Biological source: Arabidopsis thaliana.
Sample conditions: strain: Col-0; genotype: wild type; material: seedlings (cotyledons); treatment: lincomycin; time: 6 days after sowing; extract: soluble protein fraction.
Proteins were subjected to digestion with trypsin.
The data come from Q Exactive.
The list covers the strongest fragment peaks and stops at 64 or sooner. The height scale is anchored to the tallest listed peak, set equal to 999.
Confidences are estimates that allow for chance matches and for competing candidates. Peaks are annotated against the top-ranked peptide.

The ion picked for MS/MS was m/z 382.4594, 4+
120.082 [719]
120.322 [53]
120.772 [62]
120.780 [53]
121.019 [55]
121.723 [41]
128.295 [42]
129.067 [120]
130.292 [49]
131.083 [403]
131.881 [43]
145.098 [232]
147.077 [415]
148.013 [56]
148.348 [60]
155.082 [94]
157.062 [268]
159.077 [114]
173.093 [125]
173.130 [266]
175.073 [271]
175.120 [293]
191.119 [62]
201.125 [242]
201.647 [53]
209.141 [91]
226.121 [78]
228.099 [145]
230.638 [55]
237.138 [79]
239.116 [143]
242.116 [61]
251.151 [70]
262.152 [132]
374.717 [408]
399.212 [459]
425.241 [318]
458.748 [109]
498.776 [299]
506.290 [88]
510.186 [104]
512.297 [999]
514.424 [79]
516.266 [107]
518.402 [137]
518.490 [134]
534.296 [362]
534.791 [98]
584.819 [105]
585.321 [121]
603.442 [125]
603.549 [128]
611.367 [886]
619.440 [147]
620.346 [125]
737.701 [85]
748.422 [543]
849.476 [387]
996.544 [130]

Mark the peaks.
120.082 (F immonium), 131.083 (int SA-CO), 145.098 (int AT-CO), 147.077 (int SS-CO), 155.082 (int AT-H2O), 157.062 (int SS-H2O), 159.077 (int SA), 173.093 (int AT), 173.130 (a2), 175.073 (int SS), 175.120 (y1), 201.125 (b2), 209.141 (int HV-CO), 237.138 (int HV), 239.116 (int TH), 251.151 (int LH), 262.152 (y2), 374.717 (y6^2), 399.212 (y3), 425.241 (y7^2), 498.776 (y8^2), 512.297 (y4), 534.296 (y9^2), 584.819 (y10^2), 585.321 (y10^2 13C), 611.367 (y5), 748.422 (y6), 849.476 (y7), 996.544 (y8)

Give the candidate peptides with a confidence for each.
- ISSATAFTHVLHSR: 99%